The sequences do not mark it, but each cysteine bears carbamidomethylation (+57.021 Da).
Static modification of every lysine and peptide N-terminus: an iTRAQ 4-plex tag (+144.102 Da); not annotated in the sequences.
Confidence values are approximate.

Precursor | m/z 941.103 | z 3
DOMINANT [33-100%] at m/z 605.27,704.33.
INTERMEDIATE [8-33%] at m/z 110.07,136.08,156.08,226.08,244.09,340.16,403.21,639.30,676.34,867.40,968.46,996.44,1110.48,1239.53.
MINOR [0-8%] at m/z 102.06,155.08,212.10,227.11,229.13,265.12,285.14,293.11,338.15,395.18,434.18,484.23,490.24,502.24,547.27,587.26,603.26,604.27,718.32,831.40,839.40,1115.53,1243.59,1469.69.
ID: SGNSDVYENEIPGGQYTNLHFQAH (confidence 99%)
Modified residues: only the fixed ones
Monoisotopic mass: 2820.2861 Da
Intensity explained: 87%
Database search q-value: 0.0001
Cleavage: one end was not made by the enzyme
Residues the ladder does not order: S1-N3, P12-L19, F21-Q22
Fragment matches:
605.27: b5
704.33: b6
136.08: imm(Y)
867.40: b7
996.44: b8
156.08: y1
226.08: internal EN-H2O
110.07: imm(H)
1110.48: b9
340.16: internal PGGQ
639.30: y5
244.09: internal EN
1239.53: b10
676.34: a6
403.21: b3
227.11: y2
502.24: y4
293.11: internal YE
587.26: b5-H2O
490.24: b4
484.23: y4-H2O
839.40: a7
102.06: imm(E)
285.14: internal HF
338.15: y3-NH3
212.10: internal PGG
265.12: internal YT
155.08: internal PG
1469.69: y13

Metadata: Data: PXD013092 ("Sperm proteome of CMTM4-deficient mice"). Sample from Mus musculus. Sample conditions: material: sperm; itraq mix: Cmtm4 knockout and wild type. The protein sample was treated with trypsin for digestion. The mass spectrometer used for acquisition was Q Exactive.